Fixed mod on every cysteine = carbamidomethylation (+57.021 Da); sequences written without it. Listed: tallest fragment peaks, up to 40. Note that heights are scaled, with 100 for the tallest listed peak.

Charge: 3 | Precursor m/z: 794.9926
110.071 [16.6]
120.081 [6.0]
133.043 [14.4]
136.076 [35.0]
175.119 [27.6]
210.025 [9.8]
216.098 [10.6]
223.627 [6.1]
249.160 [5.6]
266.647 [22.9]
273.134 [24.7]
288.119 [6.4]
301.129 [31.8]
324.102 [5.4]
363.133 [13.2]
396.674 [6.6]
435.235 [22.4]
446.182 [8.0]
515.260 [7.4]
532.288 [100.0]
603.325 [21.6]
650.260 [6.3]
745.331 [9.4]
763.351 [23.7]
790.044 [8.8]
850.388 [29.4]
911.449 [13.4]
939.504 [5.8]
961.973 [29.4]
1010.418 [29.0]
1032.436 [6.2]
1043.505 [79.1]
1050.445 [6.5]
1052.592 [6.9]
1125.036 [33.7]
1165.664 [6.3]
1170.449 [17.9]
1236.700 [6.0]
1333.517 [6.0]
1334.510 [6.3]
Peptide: SQM(ox)WTITGEYCCSCAPPYR (99%)
Formula: C100H147N27O33S4
Monoisotopic mass: 2381.9537 Da
Mass error: +0.9 ppm
Share of listed intensity explained: 57%
Cleavages seen: 12 of 18
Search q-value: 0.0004
Protein: Calcium homeostasis modulator protein 4 (CALHM4, Q5JW98)
Protein positions: 72-90
Measured neutral mass: 2381.956 Da
Peaks accounted for:
110.071 [16.6] = ?
120.081 [6.0] = ?
133.043 [14.4] = Imm-C(cam)
136.076 [35.0] = Imm-Y
175.119 [27.6] = y1
210.025 [9.8] = ?
216.098 [10.6] = b2
223.627 [6.1] = ?
249.160 [5.6] = ?
266.647 [22.9] = y4^2+
273.134 [24.7] = ?
288.119 [6.4] = internal TGE
301.129 [31.8] = ?
324.102 [5.4] = internal YC
363.133 [13.2] = b3
396.674 [6.6] = ?
435.235 [22.4] = y3
446.182 [8.0] = ?
515.260 [7.4] = y4-17
532.288 [100.0] = y4
603.325 [21.6] = y5
650.260 [6.3] = b5
745.331 [9.4] = b6-18
763.351 [23.7] = b6
790.044 [8.8] = ?
850.388 [29.4] = y7
911.449 [13.4] = ?
939.504 [5.8] = ?
961.973 [29.4] = ?
1010.418 [29.0] = y8
1032.436 [6.2] = b9-18
1043.505 [79.1] = ?
1050.445 [6.5] = ?
1052.592 [6.9] = ?
1125.036 [33.7] = ?
1165.664 [6.3] = ?
1170.449 [17.9] = y9
1236.700 [6.0] = ?
1333.517 [6.0] = y10
1334.510 [6.3] = y10 isotope

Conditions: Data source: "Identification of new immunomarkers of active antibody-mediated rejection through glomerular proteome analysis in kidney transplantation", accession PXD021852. Sample origin: Homo sapiens. Sample conditions: material: laser-microdissected glomeruli from FFPE kidney allograft biopsy. The digest was prepared with trypsin. Mass spectrometer used: Orbitrap Fusion Lumos.